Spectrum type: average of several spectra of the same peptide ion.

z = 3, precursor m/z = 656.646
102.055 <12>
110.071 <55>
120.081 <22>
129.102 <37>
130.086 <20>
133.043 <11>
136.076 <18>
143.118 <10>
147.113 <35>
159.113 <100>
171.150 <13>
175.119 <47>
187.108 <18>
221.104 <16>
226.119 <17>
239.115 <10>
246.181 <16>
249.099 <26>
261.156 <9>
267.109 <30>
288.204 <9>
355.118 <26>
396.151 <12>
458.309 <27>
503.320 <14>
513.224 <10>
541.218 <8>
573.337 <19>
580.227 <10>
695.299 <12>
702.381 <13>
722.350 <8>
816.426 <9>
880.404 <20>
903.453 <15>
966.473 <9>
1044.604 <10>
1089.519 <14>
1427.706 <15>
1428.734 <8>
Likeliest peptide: SVC(+57.02)GHPQLGESNEDAVIR - 0.99
Modified residues: carbamidomethylation on C3; Chemical formula: C80H130N26O30S; Explained intensity: 54%; Backbone bonds with an ion: 10 of 17; Source protein: Isopentenyl-diphosphate Delta-isomerase (idi, Q46822)
Explained peaks: 102.055 immonium E, 110.071 immonium H, 133.043 immonium C(cam), 159.113 a2, 175.119 y1, 187.108 b2, 226.119 int(PQ), 288.204 y2, 355.118 int(C(+57.02)GH), 458.309 y4, 513.224 a5, 541.218 b5, 573.337 y5, 702.381 y6, 816.426 y7, 903.453 y8, 1089.519 y10, 1427.706 y13

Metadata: The sample under study is from Escherichia coli. For these spectra the fragmentation method was HCD.